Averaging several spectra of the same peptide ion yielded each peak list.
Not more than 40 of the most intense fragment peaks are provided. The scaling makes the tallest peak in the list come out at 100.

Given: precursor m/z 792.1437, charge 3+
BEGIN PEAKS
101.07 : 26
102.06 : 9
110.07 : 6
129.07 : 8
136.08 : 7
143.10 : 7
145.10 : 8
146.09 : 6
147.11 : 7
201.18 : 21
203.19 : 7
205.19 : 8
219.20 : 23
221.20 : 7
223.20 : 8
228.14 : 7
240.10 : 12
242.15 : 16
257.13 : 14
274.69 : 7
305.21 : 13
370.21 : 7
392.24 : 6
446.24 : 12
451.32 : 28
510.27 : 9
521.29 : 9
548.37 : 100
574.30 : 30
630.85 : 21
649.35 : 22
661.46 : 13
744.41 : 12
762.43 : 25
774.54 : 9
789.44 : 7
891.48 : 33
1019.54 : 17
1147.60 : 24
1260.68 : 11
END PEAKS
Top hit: [+304.2054]-SEQLEQQLQVLLLPK[+304.2054]
Posterior probability: 99%
Calculated monoisotopic mass: 2373.4093 Da
Matched intensity: 64%
Bonds covered: 12 of 14
Protein's organism: Escherichia coli
Stretches of unproven order: Q9-L11
Fragment ions:
BEGIN PEAKS
101.07 : 26 = imm Q
102.06 : 9 = imm E
110.07 : 6 = ?
129.07 : 8 = ?
136.08 : 7 = ?
143.10 : 7 = ?
145.10 : 8 = ?
146.09 : 6 = ?
147.11 : 7 = ?
201.18 : 21 = ?
203.19 : 7 = ?
205.19 : 8 = ?
219.20 : 23 = ?
221.20 : 7 = ?
223.20 : 8 = ?
228.14 : 7 = int(QV)
240.10 : 12 = ?
242.15 : 16 = int(QL)
257.13 : 14 = int(QQ)
274.69 : 7 = y2(2+)
305.21 : 13 = intact tag
370.21 : 7 = int(QQL)
392.24 : 6 = b1
446.24 : 12 = ?
451.32 : 28 = y1
510.27 : 9 = ?
521.29 : 9 = b2
548.37 : 100 = y2
574.30 : 30 = ?
630.85 : 21 = ?
649.35 : 22 = b3
661.46 : 13 = y3
744.41 : 12 = ?
762.43 : 25 = b4
774.54 : 9 = y4
789.44 : 7 = ?
891.48 : 33 = b5
1019.54 : 17 = b6
1147.60 : 24 = b7
1260.68 : 11 = b8
END PEAKS

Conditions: Source organism: Escherichia coli. The technique used to fragment the peptides was HCD.